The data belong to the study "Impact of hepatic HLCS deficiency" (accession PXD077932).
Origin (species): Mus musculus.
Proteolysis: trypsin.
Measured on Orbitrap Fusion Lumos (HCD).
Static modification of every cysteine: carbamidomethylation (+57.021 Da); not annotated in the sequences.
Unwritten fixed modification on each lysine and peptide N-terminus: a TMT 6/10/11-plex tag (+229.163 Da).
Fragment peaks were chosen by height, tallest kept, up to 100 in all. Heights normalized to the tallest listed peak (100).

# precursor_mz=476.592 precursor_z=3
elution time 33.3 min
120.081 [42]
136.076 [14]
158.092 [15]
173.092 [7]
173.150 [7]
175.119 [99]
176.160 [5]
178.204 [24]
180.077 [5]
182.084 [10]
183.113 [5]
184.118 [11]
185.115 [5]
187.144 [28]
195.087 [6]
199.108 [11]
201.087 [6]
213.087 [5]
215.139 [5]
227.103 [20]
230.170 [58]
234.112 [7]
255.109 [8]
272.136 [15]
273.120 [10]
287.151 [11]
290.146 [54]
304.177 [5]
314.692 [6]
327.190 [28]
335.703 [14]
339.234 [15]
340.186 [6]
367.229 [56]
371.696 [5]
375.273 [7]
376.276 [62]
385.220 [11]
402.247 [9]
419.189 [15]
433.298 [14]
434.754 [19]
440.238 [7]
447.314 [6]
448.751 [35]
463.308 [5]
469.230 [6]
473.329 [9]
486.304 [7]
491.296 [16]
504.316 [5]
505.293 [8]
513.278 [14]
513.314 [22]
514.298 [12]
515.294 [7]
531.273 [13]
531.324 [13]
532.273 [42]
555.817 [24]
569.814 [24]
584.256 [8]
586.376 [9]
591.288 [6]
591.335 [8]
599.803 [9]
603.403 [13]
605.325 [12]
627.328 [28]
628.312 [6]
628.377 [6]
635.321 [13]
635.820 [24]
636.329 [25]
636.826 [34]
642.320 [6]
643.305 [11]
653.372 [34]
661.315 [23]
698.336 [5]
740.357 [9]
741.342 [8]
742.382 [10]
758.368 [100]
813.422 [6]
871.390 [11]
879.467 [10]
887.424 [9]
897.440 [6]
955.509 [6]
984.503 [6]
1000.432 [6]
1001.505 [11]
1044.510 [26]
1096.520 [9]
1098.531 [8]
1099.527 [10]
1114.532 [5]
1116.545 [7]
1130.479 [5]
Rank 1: HFRPELEDR (very strong, 99%)
Molecular formula: C60[13C]4H99N18[15N]O18
Matched intensity: 56%
Bonds covered: 8 of 8
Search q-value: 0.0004
From protein: NADH dehydrogenase [ubiquinone] flavoprotein 1, mitochondrial (Ndufv1, Q91YT0)
Protein positions: 441-449
Observed mass: 1426.754 Da
Peaks accounted for: 758.37 -> y6 | 175.12 -> y1 | 230.17 -> cleaved tag | 367.23 -> b1 | 290.15 -> y2 | 532.27 -> y4 | 120.08 -> imm. F | 448.75 -> b5^2 | 653.37 -> b3-NH3 | 627.33 -> b8^2 | 327.19 -> b3-NH3^2 | 1044.51 -> y8-NH3 | 569.81 -> b7^2 | 661.32 -> y5 | 227.10 -> internal PE | 272.14 -> y2-H2O | 339.23 -> a1 | 419.19 -> y3 | 158.09 -> y1-NH3 | 335.70 -> b3^2 | 531.27 -> y8^2 | 514.30 -> b2 | 643.31 -> y5-H2O | 184.12 -> b1^2 | 199.11 -> internal PE-CO | 273.12 -> y2-NH3 | 879.47 -> b5-NH3 | 740.36 -> y6-H2O | 505.29 -> b6^2 | 584.26 -> internal PELED | 741.34 -> y6-NH3 | 486.30 -> a2 | 440.24 -> b5-NH3^2 | 469.23 -> internal PELE | 897.44 -> y7-NH3 | 340.19 -> internal PEL | 304.18 -> internal FR